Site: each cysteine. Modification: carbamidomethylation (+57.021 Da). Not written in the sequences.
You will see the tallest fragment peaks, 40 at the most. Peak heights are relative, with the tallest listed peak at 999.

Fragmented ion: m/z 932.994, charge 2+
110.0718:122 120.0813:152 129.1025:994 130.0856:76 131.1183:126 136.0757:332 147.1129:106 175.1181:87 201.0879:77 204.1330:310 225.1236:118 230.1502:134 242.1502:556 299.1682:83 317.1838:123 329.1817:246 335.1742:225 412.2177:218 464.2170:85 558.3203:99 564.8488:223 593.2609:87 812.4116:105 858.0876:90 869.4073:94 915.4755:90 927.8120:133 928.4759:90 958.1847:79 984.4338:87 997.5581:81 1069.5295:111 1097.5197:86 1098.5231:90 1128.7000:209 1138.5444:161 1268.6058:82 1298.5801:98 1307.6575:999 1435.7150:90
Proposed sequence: LQSTKPIIDLYEEMGK [near certain]
Chemical formula: C83H137N19O27S
Monoisotopic mass: 1863.9652 Da
Intensity explained: 70%
Bond coverage: 11 of 15
Protein: UMP-CMP kinase (CMPK1, P30085)
Measured neutral mass: 1863.973 Da
Residues the ladder does not order: L1-Q2, T4-K5, P6-I7, L10-Y11
Peaks accounted for:
y1 147.1129
y2 204.1330
y3 335.1742
y4 464.2170
y5 593.2609
y7 869.4073
y8 984.4338
y9 1097.5197
y11 1307.6575
y14++ 812.4116
b2 242.1502
b3 329.1817
b5 558.3203
y1-H2O 129.1025
y1-NH3 130.0856
b2-NH3 225.1236
b4-H2O 412.2177
int(TK) 230.1502
int(STK) 317.1838
imm. Y 136.0757
y9 iso1 1098.5231

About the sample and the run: The sample analysed here came from Homo sapiens. Sample conditions: material: prostate tissue (FFPE radical prostatectomy); extract: whole cell protein extract, SAX fractionated; method: Super-SILAC spike-in reference, Q Exactive. Tandem mass spectra were obtained by HCD.